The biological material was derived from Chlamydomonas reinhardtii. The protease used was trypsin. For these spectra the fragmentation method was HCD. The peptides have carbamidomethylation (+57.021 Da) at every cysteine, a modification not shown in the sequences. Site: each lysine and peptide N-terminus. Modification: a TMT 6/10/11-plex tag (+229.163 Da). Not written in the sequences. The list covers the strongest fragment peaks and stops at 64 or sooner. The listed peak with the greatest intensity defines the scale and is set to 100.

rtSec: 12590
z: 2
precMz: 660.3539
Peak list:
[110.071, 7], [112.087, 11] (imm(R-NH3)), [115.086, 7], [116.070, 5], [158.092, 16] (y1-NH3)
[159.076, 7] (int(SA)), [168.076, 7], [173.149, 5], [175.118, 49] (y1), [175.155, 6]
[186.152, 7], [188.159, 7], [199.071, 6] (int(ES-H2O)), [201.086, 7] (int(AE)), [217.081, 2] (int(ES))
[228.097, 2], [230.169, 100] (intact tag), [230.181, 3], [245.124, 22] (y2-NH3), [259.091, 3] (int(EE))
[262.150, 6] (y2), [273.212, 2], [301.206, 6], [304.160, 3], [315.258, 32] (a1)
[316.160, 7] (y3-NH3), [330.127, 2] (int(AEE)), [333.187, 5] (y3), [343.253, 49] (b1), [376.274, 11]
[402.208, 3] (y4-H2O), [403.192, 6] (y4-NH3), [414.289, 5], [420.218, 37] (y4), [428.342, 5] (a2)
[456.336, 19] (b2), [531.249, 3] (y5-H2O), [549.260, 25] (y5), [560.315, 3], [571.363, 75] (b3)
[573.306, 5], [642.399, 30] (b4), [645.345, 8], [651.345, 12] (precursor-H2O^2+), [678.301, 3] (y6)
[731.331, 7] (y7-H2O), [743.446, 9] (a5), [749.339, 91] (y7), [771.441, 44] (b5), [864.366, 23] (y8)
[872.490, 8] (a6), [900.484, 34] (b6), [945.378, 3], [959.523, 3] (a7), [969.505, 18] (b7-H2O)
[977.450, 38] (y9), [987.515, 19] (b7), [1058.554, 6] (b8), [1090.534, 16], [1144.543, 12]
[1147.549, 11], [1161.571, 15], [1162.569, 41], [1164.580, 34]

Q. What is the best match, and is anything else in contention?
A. {"LLDAEESASR": "99%"}